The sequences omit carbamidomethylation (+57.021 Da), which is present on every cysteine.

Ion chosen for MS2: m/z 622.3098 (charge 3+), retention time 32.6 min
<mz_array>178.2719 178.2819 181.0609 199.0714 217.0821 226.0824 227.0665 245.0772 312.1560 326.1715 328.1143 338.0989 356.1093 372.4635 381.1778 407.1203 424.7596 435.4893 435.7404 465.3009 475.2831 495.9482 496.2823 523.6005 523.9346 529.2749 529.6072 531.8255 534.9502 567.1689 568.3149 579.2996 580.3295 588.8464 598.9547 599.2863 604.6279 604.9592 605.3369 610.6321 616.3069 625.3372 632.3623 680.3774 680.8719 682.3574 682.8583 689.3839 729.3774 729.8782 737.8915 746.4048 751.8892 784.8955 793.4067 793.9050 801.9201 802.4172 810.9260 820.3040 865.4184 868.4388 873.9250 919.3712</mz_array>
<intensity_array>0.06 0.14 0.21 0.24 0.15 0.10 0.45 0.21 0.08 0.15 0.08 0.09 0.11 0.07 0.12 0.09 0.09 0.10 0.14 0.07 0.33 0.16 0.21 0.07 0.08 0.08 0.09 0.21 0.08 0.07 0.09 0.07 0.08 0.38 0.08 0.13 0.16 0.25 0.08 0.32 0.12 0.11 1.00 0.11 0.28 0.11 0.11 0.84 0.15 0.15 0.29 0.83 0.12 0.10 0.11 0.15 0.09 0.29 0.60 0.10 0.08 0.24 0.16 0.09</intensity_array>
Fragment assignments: 424.7596 (y6++), 475.2831 (y7++ +T), 531.8255 (y8++ +I), 588.8464 (y9++ +N), 632.3623 (y10++ +S), 689.3839 (y11++ +N), 746.4048 (y12++ +N), 810.9260 (y13++ +E), 868.4388 (y14++ +D), 579.2996 (y14+++), 245.0772 (b2 +ED), 580.3295 (y9-NH3++), 680.3774 (y11-H2O++), 680.8719 (y11-NH3++), 737.8915 (y12-NH3++), 801.9201 (y13-H2O++), 802.4172 (y13-NH3++), 227.0665 (b2-H2O), 356.1093 (b3-H2O), 217.0821 (a2), 616.3069 (precursor-H2O+++)
Top candidate: EDENNSNITRLFREK
Confidence: 0.99
Explained intensity: 57%
Bond coverage: 9 of 14
Protein match: Outer kinetochore KNL1 complex subunit KNL1 (KNL1, Q8NG31)
Residues: 289-303
Taxon: Homo sapiens
Observed mass: 1863.908 Da
Residues the ladder does not order: R10-K15

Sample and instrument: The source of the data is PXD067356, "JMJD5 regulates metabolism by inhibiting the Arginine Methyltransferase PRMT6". The study's record names Homo sapiens and Mus musculus. Sample conditions: genotype: JMJD5 wild type. Proteins were subjected to digestion with trypsin. The measurements used Orbitrap Fusion Lumos as the mass spectrometer and HCD for fragmentation.